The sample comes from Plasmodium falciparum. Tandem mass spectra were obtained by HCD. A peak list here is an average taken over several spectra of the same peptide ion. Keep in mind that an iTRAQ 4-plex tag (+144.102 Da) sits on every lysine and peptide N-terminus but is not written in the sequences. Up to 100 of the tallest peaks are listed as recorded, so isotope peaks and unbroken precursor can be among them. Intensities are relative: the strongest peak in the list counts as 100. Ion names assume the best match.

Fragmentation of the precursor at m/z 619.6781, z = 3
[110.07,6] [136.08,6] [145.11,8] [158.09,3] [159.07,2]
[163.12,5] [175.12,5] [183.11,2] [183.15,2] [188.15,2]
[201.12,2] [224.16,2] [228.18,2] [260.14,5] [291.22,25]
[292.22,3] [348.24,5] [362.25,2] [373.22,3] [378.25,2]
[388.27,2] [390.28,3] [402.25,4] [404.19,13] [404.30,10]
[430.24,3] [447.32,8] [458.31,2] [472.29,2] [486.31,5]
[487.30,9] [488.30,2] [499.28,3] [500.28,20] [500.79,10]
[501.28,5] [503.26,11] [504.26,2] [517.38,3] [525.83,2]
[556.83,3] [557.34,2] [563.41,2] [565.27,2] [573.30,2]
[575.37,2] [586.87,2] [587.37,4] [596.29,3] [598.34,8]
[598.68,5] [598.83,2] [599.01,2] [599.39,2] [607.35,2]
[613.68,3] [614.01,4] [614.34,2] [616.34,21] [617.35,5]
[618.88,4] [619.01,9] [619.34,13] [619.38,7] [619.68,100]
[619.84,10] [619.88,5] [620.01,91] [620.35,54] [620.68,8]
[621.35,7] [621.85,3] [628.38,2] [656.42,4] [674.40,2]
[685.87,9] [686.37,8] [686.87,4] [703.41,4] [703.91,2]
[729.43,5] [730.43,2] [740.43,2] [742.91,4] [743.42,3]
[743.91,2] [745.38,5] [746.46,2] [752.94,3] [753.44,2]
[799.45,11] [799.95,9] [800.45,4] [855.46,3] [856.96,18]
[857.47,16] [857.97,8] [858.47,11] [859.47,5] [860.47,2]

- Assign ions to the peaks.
    175.12 y1
  487.30 y4
  616.34 y5
  745.38 y6
  742.91 y12++
  799.45 y13++
  260.14 b1
  373.22 b2
  486.31 b3
  599.39 b4
  378.25 b5++
  500.28 b7++
  556.83 b8++
  685.87 b10++
  158.09 y1-NH3
  598.34 y5-H2O
  458.31 a3
  613.68 precursor-H2O+++
  614.01 precursor-NH3+++
  619.68 precursor+++
  145.11 intact tag
  488.30 y4 isotope
  500.79 b7++ isotope
  501.28 b7++ 2nd isotope
  557.34 b8++ isotope
  614.34 precursor-NH3+++ isotope
  617.35 y5 isotope
  620.01 precursor+++ isotope
  620.35 precursor+++ 2nd isotope
  620.68 precursor+++ 3rd isotope
  686.37 b10++ isotope
  686.87 b10++ 2nd isotope
  743.42 y12++ isotope
  743.91 y12++ 2nd isotope
  799.95 y13++ isotope
  800.45 y13++ 2nd isotope

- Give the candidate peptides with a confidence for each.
  DIILREDLEELQAR
ID confidence: 99%

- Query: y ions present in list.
  y1, y4, y5, y6, y12 and y13.